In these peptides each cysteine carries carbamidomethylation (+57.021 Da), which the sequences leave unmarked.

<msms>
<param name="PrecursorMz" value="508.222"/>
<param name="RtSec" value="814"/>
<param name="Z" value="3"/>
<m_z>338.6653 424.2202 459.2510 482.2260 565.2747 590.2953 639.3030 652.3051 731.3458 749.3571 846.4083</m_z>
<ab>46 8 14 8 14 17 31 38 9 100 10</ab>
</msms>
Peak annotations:
338.6653,b6-H3PO4 2+
482.2260,b4-H3PO4
565.2747,y5
652.3051,y6
731.3458,y7-H2O
749.3571,y7
846.4083,y8
Peptide call: HKM(+15.99)S(+79.97)PPPSGFGER - 0.90
PTMs: oxidation on M3 and phosphorylation on S4
Chemical formula: C62H96N19O22PS
Backbone bonds with an ion: 4 of 12
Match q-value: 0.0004
Measured neutral mass: 1521.644 Da
Order not fixed by the main ion series: H1-P5, G9-R13

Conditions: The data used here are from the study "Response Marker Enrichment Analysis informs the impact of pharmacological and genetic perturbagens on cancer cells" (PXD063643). Organism: Homo sapiens. Conditions of this sample: strain: MV4-11; material: acute myeloid leukaemia cell line cells; health: acute myeloid leukaemia; treatment: cytarabine; dose: 2 µM; time: 6 h; extract: phosphopeptide enrichment (TiO2). Digestion of the proteins employed trypsin. These spectra were measured on Q Exactive.